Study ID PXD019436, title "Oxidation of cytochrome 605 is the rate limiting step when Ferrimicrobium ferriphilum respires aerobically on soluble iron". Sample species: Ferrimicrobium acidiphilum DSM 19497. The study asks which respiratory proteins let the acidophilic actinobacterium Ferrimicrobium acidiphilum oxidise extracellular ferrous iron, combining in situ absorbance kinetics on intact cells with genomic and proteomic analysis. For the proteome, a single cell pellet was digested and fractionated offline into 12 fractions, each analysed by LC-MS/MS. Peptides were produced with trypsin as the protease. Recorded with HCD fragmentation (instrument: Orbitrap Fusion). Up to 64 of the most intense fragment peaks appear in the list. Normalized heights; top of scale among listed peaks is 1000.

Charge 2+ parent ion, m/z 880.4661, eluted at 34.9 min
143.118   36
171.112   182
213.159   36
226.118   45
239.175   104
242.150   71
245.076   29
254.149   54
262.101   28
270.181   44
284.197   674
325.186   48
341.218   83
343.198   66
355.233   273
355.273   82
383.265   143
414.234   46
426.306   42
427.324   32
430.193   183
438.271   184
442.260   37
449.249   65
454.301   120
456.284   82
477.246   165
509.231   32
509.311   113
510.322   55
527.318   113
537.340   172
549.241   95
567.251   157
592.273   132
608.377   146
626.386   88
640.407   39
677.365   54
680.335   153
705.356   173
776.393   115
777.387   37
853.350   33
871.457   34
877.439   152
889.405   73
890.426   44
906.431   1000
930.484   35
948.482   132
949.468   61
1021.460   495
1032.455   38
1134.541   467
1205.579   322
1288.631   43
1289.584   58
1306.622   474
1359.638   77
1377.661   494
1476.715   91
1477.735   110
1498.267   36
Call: VALVATAIDPELHPANE (very strong, 99%)
Molecular formula: C78H126N20O26 | Calculated monoisotopic mass: 1758.9152 Da | Error: +1.4 ppm | Intensity explained: 69% | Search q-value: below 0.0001 | Organism: Ferrimicrobium acidiphilum | Neutral mass: 1758.918 Da | Peptide ends: one end was not made by the enzyme
Peak assignments: a2 (143.118), b2 (171.112), int LV (213.159), y2-NH3 (245.076), y2 (262.101), b3 (284.197), int VATA (343.198), int ALVA (355.233), b4 (383.265), a5 (426.306), y4 (430.193), b5 (454.301), int PELH (477.246), b6-H2O (537.340), y5-H2O (549.241), y5 (567.251), b7-H2O (608.377), b7 (626.386), y6 (680.335), precursor-H2O(2+) (871.457), y8-NH3 (889.405), y8 (906.431), y9 (1021.460), y10 (1134.541), y11 (1205.579), y12 (1306.622), y13 (1377.661)